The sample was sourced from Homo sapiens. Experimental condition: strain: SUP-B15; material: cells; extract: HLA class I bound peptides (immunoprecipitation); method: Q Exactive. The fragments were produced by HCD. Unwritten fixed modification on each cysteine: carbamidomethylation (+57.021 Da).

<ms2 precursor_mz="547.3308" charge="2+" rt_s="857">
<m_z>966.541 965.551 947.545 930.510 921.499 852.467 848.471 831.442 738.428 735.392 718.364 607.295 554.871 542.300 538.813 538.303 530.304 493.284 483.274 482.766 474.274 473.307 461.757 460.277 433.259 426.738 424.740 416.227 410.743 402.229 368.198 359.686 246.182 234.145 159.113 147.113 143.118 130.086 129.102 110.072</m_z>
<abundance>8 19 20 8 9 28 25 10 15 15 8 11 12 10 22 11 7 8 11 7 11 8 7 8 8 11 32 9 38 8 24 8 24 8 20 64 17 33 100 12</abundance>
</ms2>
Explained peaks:
ion	m/z
y1-H2O+	129.102
y1+	147.113
y1-NH3+	130.086
b7++	424.740
y7+	852.467
b7+	848.471
y2+	246.182
b6++	368.198
p-NH3++	538.813
b8+	947.545
y8+	965.551
b6+	735.392
y6+	738.428
Imm-H	110.072
y7++	426.738
b8++	474.274
y8++	483.274
b7-NH3+	831.442
b7-NH3++	416.227
b6-NH3++	359.686
b6-NH3+	718.364
b8-NH3+	930.510
y4+	473.307
b4+	493.284
Candidates, best first:
  KLNHQNIVK (very high, 99%)
Modifications: none | Chemical formula: C48H84N16O13 | Calculated monoisotopic mass: 1092.6404 Da | Intensity explained: 73% | Protein: Inhibitor of nuclear factor kappa-B kinase subunit epsilon (IKBKE, Q14164) | Position in protein: 61-69 | Observed mass: 1092.647 Da